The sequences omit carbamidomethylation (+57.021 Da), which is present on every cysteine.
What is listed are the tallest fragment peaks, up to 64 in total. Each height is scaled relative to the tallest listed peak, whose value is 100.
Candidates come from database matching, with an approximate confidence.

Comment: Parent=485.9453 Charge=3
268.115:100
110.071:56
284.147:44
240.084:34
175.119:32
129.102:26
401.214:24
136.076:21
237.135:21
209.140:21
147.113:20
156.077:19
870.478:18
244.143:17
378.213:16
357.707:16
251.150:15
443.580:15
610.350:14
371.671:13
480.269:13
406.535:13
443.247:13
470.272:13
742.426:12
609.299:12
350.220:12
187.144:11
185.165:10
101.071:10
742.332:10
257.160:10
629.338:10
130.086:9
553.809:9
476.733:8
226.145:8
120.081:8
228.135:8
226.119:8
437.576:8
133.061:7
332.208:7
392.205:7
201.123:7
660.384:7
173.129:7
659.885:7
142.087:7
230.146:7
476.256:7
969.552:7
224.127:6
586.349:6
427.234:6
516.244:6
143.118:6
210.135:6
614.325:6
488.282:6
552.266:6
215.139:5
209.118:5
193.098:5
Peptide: HVLHVQLNRPN(+0.98)K (0.65); HVLHVQLN(+0.98)RPNK (0.35)
Same sequence; the site is what is uncertain.
Fragment ions, assuming the first:
268.115:100 unknown
110.071:56 imm H
284.147:44 unknown
240.084:34 unknown
175.119:32 unknown
129.102:26 y1-H2O
401.214:24 unknown
136.076:21 unknown
237.135:21 b2
209.140:21 a2
147.113:20 y1
156.077:19 unknown
870.478:18 y7
244.143:17 b4 2+
378.213:16 unknown
357.707:16 b6 2+
251.150:15 unknown
443.580:15 unknown
610.350:14 y10 2+
371.671:13 unknown
480.269:13 prec-NH3 3+
406.535:13 unknown
443.247:13 unknown
470.272:13 unknown
742.426:12 y6
609.299:12 unknown
350.220:12 b3
187.144:11 unknown
185.165:10 unknown
101.071:10 imm Q
742.332:10 unknown
257.160:10 unknown
629.338:10 y5
130.086:9 y1-NH3
553.809:9 y9 2+
476.733:8 unknown
226.145:8 unknown
120.081:8 unknown
228.135:8 unknown
226.119:8 unknown
437.576:8 unknown
133.061:7 unknown
332.208:7 b3-H2O
392.205:7 unknown
201.123:7 unknown
660.384:7 y11 2+ iso1
173.129:7 unknown
659.885:7 y11 2+
142.087:7 unknown
230.146:7 unknown
476.256:7 unknown
969.552:7 y8
224.127:6 unknown
586.349:6 b5
427.234:6 y7-NH3 2+
516.244:6 unknown
143.118:6 unknown
210.135:6 unknown
614.325:6 unknown
488.282:6 unknown
552.266:6 unknown
215.139:5 unknown
209.118:5 unknown
193.098:5 unknown

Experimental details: Taxonomy: Homo sapiens. The digest was prepared with trypsin. The fragments were produced by HCD.